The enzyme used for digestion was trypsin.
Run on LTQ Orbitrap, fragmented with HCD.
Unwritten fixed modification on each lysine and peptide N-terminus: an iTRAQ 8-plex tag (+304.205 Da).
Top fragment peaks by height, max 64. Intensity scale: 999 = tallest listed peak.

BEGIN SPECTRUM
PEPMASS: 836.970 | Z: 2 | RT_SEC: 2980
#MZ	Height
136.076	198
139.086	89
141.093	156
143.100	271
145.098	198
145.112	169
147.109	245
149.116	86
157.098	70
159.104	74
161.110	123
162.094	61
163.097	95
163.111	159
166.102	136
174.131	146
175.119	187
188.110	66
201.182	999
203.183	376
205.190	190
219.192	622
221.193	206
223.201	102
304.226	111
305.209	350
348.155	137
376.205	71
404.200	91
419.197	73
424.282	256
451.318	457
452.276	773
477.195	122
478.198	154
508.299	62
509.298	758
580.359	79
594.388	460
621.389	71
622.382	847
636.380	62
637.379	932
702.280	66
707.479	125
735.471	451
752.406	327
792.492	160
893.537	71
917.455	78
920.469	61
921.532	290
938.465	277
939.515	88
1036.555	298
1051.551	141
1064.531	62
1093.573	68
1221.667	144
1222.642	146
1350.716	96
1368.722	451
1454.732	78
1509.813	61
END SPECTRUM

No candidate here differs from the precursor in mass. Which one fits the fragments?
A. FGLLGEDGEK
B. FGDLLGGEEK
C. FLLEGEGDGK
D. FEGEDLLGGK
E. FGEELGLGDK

Result: A, FGLLGEDGEK. Tally of matched b and y ions: 16 for A, 7 for B, 4 for C, 4 for D and 5 for E.

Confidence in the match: confident, 99%
Peak assignments: 637.379 -> y3+, 622.382 -> b3+, 452.276 -> b1+, 509.298 -> b2+, 594.388 -> a3+, 451.318 -> y1+, 735.471 -> b4+, 305.209 -> cleaved tag, 752.406 -> y4+, 1036.555 -> b7+, 921.532 -> b6+, 938.465 -> y6+, 424.282 -> a1+, 792.492 -> b5+, 1222.642 -> b9+, 1221.667 -> y9+, 1051.551 -> y7+, 580.359 -> y2+, 893.537 -> a6+, 1093.573 -> b8+, 920.469 -> y6-H2O+